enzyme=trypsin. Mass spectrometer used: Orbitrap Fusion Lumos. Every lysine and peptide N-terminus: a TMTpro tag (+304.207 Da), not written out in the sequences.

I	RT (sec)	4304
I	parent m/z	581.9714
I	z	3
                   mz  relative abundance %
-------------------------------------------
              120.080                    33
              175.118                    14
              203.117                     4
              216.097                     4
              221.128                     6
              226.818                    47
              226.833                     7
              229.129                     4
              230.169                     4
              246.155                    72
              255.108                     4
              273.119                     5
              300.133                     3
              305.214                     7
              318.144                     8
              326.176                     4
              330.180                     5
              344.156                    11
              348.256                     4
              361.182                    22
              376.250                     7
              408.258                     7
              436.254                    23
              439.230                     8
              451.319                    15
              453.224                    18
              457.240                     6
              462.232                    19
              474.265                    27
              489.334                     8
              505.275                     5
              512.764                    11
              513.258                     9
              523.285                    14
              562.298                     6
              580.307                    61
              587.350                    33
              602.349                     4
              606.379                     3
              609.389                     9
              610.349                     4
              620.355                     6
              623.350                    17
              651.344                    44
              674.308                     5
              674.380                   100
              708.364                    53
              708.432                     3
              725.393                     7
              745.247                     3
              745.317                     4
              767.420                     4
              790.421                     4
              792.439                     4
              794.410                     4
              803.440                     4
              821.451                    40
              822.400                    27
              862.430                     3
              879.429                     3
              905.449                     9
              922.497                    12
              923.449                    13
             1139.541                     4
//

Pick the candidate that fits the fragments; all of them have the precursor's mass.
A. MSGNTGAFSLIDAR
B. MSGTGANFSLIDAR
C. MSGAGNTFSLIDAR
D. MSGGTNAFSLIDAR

Result: C, MSGAGNTFSLIDAR.

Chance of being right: 0.99
Labelled peaks: y6 (674.380), y2 (246.155), b3 (580.307), b5 (708.364), b4 (651.344), y7 (821.451), immonium F (120.080), y5 (587.350), y4 (474.265), b6 (822.400), b1 (436.254), y3 (361.182), a4 (623.350), b2 (523.285), y1 (175.118), b7 (923.449), y8 (922.497), y3-NH3 (344.156), b7-H2O (905.449), a1 (408.258), cleaved tag (305.214), y4-NH3 (457.240), b3-H2O (562.298), b2-H2O (505.275), internal GNT (273.119), y2-NH3 (229.129), y7-H2O (803.440), b9-H2O (1139.541), a6 (794.410), internal NT (216.097), internal GNT-H2O (255.108)